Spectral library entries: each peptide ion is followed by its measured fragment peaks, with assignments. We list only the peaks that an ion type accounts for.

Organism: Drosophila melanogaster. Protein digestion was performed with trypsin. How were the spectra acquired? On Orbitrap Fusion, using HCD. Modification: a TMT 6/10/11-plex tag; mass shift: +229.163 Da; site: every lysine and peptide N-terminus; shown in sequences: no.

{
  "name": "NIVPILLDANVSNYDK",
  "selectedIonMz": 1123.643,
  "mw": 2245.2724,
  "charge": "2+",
  "peaks": [[183.149,5,"internal-PI-CO"],[211.144,6,"internal-PI"],[230.170,52,"intact tag"],[301.114,2,"internal-DAN"],[316.218,9,"a1"],[324.227,7,"internal-PIL"],[344.212,65,"b1"],[376.275,46,"y1"],[429.301,45,"a2"],[437.311,3,"internal-PILL"],[457.296,100,"b2"],[491.302,10,"y2"],[528.370,13,"a3"],[539.338,3,"b3-NH3"],[552.339,4,"internal-PILLD"],[556.365,76,"b3"],[623.375,2,"internal-PILLDA"],[653.418,5,"b4"],[654.365,9,"y3"],[738.506,3,"a5"],[751.382,2,"y4-NH3"],[766.502,11,"b5"],[768.408,8,"y4"],[855.440,20,"y5"],[879.585,5,"b6"],[954.508,6,"y6"],[992.665,2,"b7"],[1051.526,2,"y7-NH3"],[1068.550,6,"y7"],[1107.695,4,"b8"],[1139.587,14,"y8"],[1254.615,6,"y9"],[1292.774,2,"b10"],[1367.697,5,"y10"],[1368.697,6,"y10 isotope"],[1480.782,3,"y11"],[1481.784,5,"y11 isotope"],[1673.901,2,"y13-NH3"],[1674.901,3,"y13-NH3 isotope"],[1690.917,8,"y13"],[1691.922,15,"y13 isotope"]]
}
Certainty: confident

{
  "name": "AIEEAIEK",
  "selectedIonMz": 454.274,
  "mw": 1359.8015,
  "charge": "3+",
  "peaks": [[157.134,6,"internal-AI-CO"],[185.129,1,"internal-AI"],[215.140,4,"internal-IE-CO"],[230.171,28,"intact tag"],[241.083,4,"internal-EE-H2O"],[243.135,2,"internal-IE"],[244.158,7,"y2-H2O++"],[259.093,1,"internal-EE"],[273.213,8,"a1"],[301.208,30,"b1"],[359.250,1,"y1-NH3"],[376.277,58,"y1"],[386.298,8,"a2"],[414.293,32,"b2"],[487.310,18,"y2-H2O"],[505.320,100,"y2"],[515.341,9,"a3"],[543.336,52,"b3"],[618.405,14,"y3"],[644.385,18,"a4"],[654.370,1,"b4-H2O"],[672.379,69,"b4"],[689.443,2,"y4"],[715.422,7,"a5"],[725.407,1,"b5-H2O"],[743.417,24,"b5"]]
}
Certainty: confident

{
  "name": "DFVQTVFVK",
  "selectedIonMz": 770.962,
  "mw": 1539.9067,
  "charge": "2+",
  "peaks": [[120.081,6,"imm(F)"],[230.170,100,"intact tag"],[345.197,51,"b1"],[376.275,63,"y1"],[464.270,22,"a2"],[475.343,26,"y2"],[492.265,50,"b2"],[563.338,15,"a3"],[591.333,37,"b3"],[622.412,39,"y3"],[691.397,7,"a4"],[719.392,32,"b4"],[721.481,15,"y4"],[762.453,7,"precursor-NH3++"],[802.429,11,"b5-H2O"],[820.440,29,"b5"],[822.528,19,"y5"],[891.514,5,"a6"],[901.497,11,"b6-H2O"],[919.508,19,"b6"],[933.560,6,"y6-NH3"],[950.587,15,"y6"],[1049.654,6,"y7"],[1066.576,16,"b7"],[1067.579,16,"b7 isotope"],[1165.645,6,"b8"]]
}
Certainty: confident

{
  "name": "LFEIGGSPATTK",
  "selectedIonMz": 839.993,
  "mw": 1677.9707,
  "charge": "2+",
  "peaks": [[120.081,3,"imm(F)"],[169.097,2,"internal-PA"],[230.170,100,"intact tag"],[277.118,3,"internal-FE"],[315.259,26,"a1"],[343.254,45,"b1"],[376.275,32,"y1"],[462.327,7,"a2"],[477.323,16,"y2"],[490.322,24,"b2"],[578.370,17,"y3"],[591.369,16,"a3"],[619.364,65,"b3"],[649.407,3,"y4"],[704.454,7,"a4"],[728.450,3,"y5-H2O"],[732.449,20,"b4"],[746.460,47,"y5"],[789.470,11,"b5"],[830.985,5,"precursor-H2O++"],[833.493,10,"y6"],[846.492,13,"b6"],[890.514,11,"y7"],[905.530,11,"a7"],[915.513,4,"b7-H2O"],[933.523,23,"b7"],[947.535,38,"y8"],[1060.619,16,"y9"],[1073.623,2,"a9"],[1101.611,5,"b9"],[1171.649,2,"y10-H2O"],[1189.660,8,"y10"],[1202.657,4,"b10"],[1336.729,12,"y11"]]
}
Certainty: confident